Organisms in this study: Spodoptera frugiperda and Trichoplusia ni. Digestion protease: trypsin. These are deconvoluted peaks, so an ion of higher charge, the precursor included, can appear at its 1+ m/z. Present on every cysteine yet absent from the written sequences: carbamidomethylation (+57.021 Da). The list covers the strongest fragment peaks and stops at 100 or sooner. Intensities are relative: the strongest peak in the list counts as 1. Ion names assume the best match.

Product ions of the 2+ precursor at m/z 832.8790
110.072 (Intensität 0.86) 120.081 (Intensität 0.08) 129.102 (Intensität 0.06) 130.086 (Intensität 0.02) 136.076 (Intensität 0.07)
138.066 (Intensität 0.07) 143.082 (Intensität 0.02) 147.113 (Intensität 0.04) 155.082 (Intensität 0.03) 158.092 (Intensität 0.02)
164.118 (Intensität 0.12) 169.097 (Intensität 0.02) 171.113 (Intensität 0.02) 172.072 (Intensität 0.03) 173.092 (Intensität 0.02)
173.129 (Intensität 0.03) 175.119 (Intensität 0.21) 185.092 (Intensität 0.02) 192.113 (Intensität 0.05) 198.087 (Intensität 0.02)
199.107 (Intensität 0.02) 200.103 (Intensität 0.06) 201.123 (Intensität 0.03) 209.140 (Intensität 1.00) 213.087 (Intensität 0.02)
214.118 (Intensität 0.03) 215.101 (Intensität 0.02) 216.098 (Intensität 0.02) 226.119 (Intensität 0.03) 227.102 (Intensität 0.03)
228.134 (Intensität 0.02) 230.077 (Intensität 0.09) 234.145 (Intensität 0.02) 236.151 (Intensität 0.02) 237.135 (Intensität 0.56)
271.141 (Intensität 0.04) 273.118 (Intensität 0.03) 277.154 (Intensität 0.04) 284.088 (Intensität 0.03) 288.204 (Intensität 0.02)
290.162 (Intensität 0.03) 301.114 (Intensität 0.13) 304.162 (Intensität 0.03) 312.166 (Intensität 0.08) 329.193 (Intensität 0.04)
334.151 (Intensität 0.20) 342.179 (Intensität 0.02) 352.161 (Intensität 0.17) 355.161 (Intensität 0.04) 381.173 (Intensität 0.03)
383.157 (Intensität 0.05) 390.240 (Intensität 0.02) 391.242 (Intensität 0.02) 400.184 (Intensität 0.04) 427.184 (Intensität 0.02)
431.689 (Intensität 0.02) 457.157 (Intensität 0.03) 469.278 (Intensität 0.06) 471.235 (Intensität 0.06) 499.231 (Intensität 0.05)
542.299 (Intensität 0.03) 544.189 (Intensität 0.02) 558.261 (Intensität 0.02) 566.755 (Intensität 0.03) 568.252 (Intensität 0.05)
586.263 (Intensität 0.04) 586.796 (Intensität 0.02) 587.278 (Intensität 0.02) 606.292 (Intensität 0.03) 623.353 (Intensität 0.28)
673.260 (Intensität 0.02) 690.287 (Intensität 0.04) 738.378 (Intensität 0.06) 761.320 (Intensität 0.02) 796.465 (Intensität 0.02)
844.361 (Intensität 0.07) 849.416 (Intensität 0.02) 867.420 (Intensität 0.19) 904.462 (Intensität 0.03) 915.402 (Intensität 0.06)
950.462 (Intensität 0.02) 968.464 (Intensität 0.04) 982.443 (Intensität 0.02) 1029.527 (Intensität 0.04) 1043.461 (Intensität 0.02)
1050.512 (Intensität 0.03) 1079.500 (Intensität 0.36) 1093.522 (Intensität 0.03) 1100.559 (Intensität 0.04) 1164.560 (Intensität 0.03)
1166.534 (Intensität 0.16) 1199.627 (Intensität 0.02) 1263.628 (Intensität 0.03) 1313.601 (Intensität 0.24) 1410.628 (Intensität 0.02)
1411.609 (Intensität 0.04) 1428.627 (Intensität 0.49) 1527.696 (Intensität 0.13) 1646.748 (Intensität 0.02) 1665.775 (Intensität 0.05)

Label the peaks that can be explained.
- 110.072: immonium H
- 120.081: immonium F
- 158.092: y1-NH3
- 175.119: y1
- 185.092: int SP
- 209.140: a2
- 213.087: int PD
- 215.101: int VD
- 237.135: b2
- 288.204: y2
- 334.151: b3-H2O
- 352.161: b3
- 457.157: int PDED
- 471.235: a4
- 499.231: b4
- 544.189: int PDEDS
- 568.252: b5-H2O
- 586.263: b5
- 623.353: y5
- 738.378: y6
- 849.416: y7-H2O
- 867.420: y7
- 982.443: y8
- 1079.500: y9
- 1166.534: y10
- 1313.601: y11
- 1410.628: y12-H2O
- 1411.609: y12-NH3
- 1428.627: y12
- 1527.696: y13

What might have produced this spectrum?
HVDFSPDEDSTFIR 99%

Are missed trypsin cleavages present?
It has none.